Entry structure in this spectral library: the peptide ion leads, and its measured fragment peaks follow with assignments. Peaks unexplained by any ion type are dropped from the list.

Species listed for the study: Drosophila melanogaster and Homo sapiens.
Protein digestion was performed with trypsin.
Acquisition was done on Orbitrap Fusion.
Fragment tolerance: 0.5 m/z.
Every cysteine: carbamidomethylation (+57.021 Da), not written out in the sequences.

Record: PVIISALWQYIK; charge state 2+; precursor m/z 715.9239
<peaks>
129.1[118] "y1-H2O"
136.1[148] "Imm-Y"
147.1[133] "y1"
159.1[103] "Imm-W"
169.1[843] "a2"
197.1[1000] "b2"
242.2[61] "y2-H2O"
260.1[72] "y2"
310.2[538] "b3"
395.2[90] "a4"
423.2[197] "y3 or b4"
551.3[116] "y4"
552.3[50] "y4 isotope"
563.4[103] "b6-H2O"
581.3[51] "b6"
676.3[137] "b7-H2O"
737.3[208] "y5"
738.3[75] "y5 isotope"
850.3[166] "y6"
862.4[87] "b8-H2O"
921.5[107] "y7"
922.4[44] "y7 isotope"
1008.5[498] "y8"
1009.4[251] "y8 isotope"
1121.5[374] "y9"
1122.5[183] "y9 isotope"
1234.6[274] "y10"
1235.6[162] "y10 isotope"
</peaks>
Assignment confidence: very strong

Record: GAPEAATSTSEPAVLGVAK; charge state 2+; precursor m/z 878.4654
<peaks>
147.0[249] "y1"
218.2[147] "y2"
327.2[322] "a4"
356.1[164] "y4-H2O"
374.1[227] "y4"
426.1[211] "b5"
487.2[209] "y5"
497.1[201] "b6"
569.3[445] "y6-NH3"
598.2[157] "b7"
685.2[658] "b8"
686.1[152] "b8 isotope"
754.4[401] "y8"
814.6[380] "y17++"
869.8[1000] "precursor-H2O++"
873.3[325] "b10"
874.4[165] "b10 isotope"
883.4[250] "y9"
970.5[238] "y10"
971.5[146] "y10 isotope"
974.3[161] "a11"
1071.5[226] "y11"
1158.5[278] "y12"
1159.5[208] "y12 isotope"
1259.6[219] "y13"
1260.6[205] "y13 isotope"
</peaks>
Assignment confidence: strong
Other candidates: IGRIEDVTPIPSDSTR, very weak